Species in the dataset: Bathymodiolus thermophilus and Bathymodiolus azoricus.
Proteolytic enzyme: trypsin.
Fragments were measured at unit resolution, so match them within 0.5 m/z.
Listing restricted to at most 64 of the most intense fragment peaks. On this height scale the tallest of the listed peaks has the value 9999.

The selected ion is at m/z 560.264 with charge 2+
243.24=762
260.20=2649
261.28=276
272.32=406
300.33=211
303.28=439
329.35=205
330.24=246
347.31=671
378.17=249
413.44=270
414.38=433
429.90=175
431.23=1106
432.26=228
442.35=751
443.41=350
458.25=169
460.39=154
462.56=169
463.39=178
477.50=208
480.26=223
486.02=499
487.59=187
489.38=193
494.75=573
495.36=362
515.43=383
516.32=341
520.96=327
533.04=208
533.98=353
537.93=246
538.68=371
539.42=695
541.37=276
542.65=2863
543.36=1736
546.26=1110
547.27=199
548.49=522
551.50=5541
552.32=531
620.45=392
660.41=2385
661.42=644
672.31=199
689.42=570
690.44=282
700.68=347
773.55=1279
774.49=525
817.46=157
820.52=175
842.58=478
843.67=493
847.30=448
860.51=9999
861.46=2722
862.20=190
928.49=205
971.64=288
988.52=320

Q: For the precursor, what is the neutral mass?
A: Multiplying (m/z − 1.00728) by 2 gives a neutral mass of 1118.513 Da.

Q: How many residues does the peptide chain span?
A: Residue count: 9.

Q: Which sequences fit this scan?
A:
1. MQSLNDQQR	0.99

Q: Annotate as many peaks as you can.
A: y2 (303.28); y3 (431.23); y4 (546.26); y5 (660.41); y6 (773.55); y7 (860.51); y8 (988.52); b2 (260.20); b3 (347.31); b4 (460.39); b6 (689.42); b7 (817.46); y3-NH3 (414.38); y7-H2O (842.58); y8-NH3 (971.64); b2-NH3 (243.24); b3-H2O (329.35); b3-NH3 (330.24); b4-H2O (442.35); b8-NH3 (928.49); prec-H2O^2 (551.50); y3 13C (432.26); y4 13C (547.27); b6 13C (690.44); y6 13C (774.49); y7 13C (861.46)

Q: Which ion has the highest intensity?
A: m/z 860.51 is labelled y7, which refers to the last 7 residues (SLNDQQR), charge 1+.

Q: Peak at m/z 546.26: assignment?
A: It is y4 at m/z 546.26: the last 4 residues (DQQR), charge 1+.

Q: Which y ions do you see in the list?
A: y2, y3, y4, y5, y6, y7 and y8.